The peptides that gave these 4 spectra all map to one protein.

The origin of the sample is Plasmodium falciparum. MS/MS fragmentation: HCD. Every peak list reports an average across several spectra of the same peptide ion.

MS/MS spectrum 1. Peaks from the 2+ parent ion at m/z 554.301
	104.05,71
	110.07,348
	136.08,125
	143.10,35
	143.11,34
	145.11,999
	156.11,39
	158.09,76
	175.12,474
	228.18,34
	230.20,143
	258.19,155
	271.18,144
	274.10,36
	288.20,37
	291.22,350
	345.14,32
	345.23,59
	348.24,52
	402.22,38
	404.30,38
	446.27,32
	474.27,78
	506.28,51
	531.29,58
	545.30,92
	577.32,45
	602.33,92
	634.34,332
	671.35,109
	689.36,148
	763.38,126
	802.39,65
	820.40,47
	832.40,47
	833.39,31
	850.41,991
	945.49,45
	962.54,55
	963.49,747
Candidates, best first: {"[iTRAQ4plex]-ISEGASMIR": "confident, 99%"}
Annotated peaks:
	104.05,71 M immonium
	110.07,348 ?
	136.08,125 ?
	143.10,35 ?
	143.11,34 ?
	145.11,999 intact tag
	156.11,39 ?
	158.09,76 y1-NH3
	175.12,474 y1
	228.18,34 ?
	230.20,143 a1
	258.19,155 b1
	271.18,144 y2-NH3
	274.10,36 int SEG
	288.20,37 y2
	291.22,350 ?
	345.14,32 int SEGA
	345.23,59 b2
	348.24,52 ?
	402.22,38 y3-NH3
	404.30,38 ?
	446.27,32 a3
	474.27,78 b3
	506.28,51 y4
	531.29,58 b4
	545.30,92 prec-H2O++
	577.32,45 y5
	602.33,92 b5
	634.34,332 y6
	671.35,109 b6-H2O
	689.36,148 b6
	763.38,126 y7
	802.39,65 b7-H2O
	820.40,47 b7
	832.40,47 y8-H2O
	833.39,31 y8-NH3
	850.41,991 y8
	945.49,45 ?
	962.54,55 ?
	963.49,747 ?

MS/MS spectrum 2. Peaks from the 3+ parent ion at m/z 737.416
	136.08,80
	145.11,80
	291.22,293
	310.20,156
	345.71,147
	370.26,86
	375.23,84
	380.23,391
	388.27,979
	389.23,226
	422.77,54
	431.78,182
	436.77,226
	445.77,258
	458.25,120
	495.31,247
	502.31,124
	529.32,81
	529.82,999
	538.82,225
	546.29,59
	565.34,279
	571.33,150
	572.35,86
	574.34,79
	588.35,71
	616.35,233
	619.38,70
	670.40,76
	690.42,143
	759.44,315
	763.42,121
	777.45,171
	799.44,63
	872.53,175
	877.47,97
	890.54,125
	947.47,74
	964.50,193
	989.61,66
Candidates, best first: {"[iTRAQ4plex]-K[iTRAQ4plex]MAASIVSAVSNFNNPK[iTRAQ4plex]": "confident, 99%"}
Annotated peaks:
	136.08,80 ?
	145.11,80 intact tag
	291.22,293 y1
	310.20,156 b3++
	345.71,147 b4++
	370.26,86 y2-H2O
	375.23,84 ?
	380.23,391 b5-H2O++
	388.27,979 y2
	389.23,226 b5++
	422.77,54 ?
	431.78,182 ?
	436.77,226 b6-H2O++
	445.77,258 b6++
	458.25,120 ?
	495.31,247 b7++
	502.31,124 y3
	529.32,81 ?
	529.82,999 b8-H2O++
	538.82,225 b8++
	546.29,59 ?
	565.34,279 b9-H2O++
	571.33,150 ?
	572.35,86 ?
	574.34,79 b9++
	588.35,71 ?
	616.35,233 y4
	619.38,70 b3
	670.40,76 ?
	690.42,143 b4
	759.44,315 b5-H2O
	763.42,121 y5
	777.45,171 b5
	799.44,63 ?
	872.53,175 b6-H2O
	877.47,97 y6
	890.54,125 b6
	947.47,74 y7-NH3
	964.50,193 y7
	989.61,66 b7

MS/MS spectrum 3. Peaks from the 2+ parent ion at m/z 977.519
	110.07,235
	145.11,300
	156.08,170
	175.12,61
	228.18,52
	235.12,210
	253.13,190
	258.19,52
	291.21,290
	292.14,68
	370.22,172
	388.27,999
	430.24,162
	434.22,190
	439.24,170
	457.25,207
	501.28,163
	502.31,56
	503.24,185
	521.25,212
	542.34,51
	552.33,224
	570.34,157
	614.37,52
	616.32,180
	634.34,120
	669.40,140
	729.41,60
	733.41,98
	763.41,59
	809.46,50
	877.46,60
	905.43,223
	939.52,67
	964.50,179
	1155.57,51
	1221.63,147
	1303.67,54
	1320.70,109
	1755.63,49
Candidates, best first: {"[iTRAQ4plex]-M[Oxidation]AASIVSAVSNFNNPK[iTRAQ4plex]": "confident, 99%"}
Annotated peaks:
	110.07,235 ?
	145.11,300 intact tag
	156.08,170 ?
	175.12,61 ?
	228.18,52 ?
	235.12,210 ?
	253.13,190 ?
	258.19,52 ?
	291.21,290 y1
	292.14,68 b1
	370.22,172 b3-CH4SO
	388.27,999 y2
	430.24,162 ?
	434.22,190 b3
	439.24,170 ?
	457.25,207 b4-CH4SO
	501.28,163 ?
	502.31,56 y3
	503.24,185 b4-H2O
	521.25,212 b4
	542.34,51 ?
	552.33,224 ?
	570.34,157 b5-CH4SO
	614.37,52 ?
	616.32,180 b5-H2O
	634.34,120 b5
	669.40,140 b6-CH4SO
	729.41,60 ?
	733.41,98 b6
	763.41,59 y5
	809.46,50 ?
	877.46,60 y6
	905.43,223 ?
	939.52,67 ?
	964.50,179 y7
	1155.57,51 ?
	1221.63,147 y10
	1303.67,54 y11-NH3
	1320.70,109 y11
	1755.63,49 ?

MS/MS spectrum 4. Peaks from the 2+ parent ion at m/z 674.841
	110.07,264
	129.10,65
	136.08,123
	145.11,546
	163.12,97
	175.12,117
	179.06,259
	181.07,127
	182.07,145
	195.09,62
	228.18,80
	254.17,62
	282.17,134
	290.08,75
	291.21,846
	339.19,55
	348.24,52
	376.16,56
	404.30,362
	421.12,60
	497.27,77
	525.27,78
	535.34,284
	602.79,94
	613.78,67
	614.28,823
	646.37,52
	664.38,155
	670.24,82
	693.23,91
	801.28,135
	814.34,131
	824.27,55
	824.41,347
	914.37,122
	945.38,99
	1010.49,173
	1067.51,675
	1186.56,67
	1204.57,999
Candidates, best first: {"[iTRAQ4plex]-HGWC[Carbamidomethyl]EMLK[iTRAQ4plex]": "confident, 99%"}
Annotated peaks:
	110.07,264 H immonium
	129.10,65 ?
	136.08,123 ?
	145.11,546 intact tag
	163.12,97 ?
	175.12,117 ?
	179.06,259 ?
	181.07,127 ?
	182.07,145 ?
	195.09,62 ?
	228.18,80 ?
	254.17,62 a1
	282.17,134 b1
	290.08,75 int C[Carbamidomethyl]E
	291.21,846 y1
	339.19,55 b2
	348.24,52 ?
	376.16,56 ?
	404.30,362 y2
	421.12,60 int C[Carbamidomethyl]EM
	497.27,77 a3
	525.27,78 b3
	535.34,284 y3
	602.79,94 ?
	613.78,67 ?
	614.28,823 ?
	646.37,52 y4-H2O
	664.38,155 y4
	670.24,82 ?
	693.23,91 ?
	801.28,135 ?
	814.34,131 b5
	824.27,55 ?
	824.41,347 y5
	914.37,122 ?
	945.38,99 b6
	1010.49,173 y6
	1067.51,675 y7
	1186.56,67 ?
	1204.57,999 ?

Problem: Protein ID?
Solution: Pyridoxal 5'-phosphate synthase subunit Pdx1 (pdx1, C6KT50).

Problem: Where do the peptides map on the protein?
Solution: HGWCEMLK (13-20), ISEGASMIR (141-149), KMAASIVSAVSNFNNPK (248-264), MAASIVSAVSNFNNPK (249-264).

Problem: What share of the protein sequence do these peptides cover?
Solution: Residue count: 34 covered of 301 total (11%).